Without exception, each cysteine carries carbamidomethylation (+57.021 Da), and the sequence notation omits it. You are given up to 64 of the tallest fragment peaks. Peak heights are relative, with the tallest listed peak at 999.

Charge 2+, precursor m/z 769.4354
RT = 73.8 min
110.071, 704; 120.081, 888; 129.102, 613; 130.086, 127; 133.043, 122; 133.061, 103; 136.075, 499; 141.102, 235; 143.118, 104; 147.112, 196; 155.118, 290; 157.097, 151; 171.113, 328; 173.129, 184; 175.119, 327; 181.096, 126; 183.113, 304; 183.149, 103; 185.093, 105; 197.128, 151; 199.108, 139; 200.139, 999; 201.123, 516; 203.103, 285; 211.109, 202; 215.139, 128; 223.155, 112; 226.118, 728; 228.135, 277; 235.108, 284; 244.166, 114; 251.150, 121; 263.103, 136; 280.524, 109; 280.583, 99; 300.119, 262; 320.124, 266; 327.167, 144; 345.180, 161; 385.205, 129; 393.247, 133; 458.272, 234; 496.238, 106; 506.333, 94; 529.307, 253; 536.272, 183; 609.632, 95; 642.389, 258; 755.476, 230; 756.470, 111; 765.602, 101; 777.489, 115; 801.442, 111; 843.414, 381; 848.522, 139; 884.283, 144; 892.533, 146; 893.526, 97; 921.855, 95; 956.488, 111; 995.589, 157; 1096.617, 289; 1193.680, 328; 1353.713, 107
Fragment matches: 147.11: y1 +K, 393.25: y3 +FV, 506.33: y4 +L, 777.49: y7 +TVA, 848.52: y8 +A, 995.59: y9 +F, 1193.68: y11 +PT, 345.18: b4, 129.10: y1-H2O, 130.09: y1-NH3, 226.12: b3-H2O, 327.17: b4-H2O, 385.21: int. SVTP, 120.08: imm F
Match: GSVTPTFATVALFVK
Reliability: 99%
Calculated mass: 1536.8552 Da | Error: +0.7 ppm | Backbone bonds with an ion: 7 of 14 | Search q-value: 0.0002 | Source protein: Glucose-6-phosphate 1-dehydrogenase (RRG08_021411, A0AAE1A654) | Position in protein: 363-377 | Order not fixed by the main ion series: G1-T4, P5-T6, T9-A11, F13-V14

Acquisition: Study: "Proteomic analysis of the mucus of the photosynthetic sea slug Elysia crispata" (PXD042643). Sample: Elysia crispata. Sample details: material: mucus; time: adult. Proteolytic enzyme: trypsin. Mass spectrometer: Q Exactive. Fragmentation method: HCD.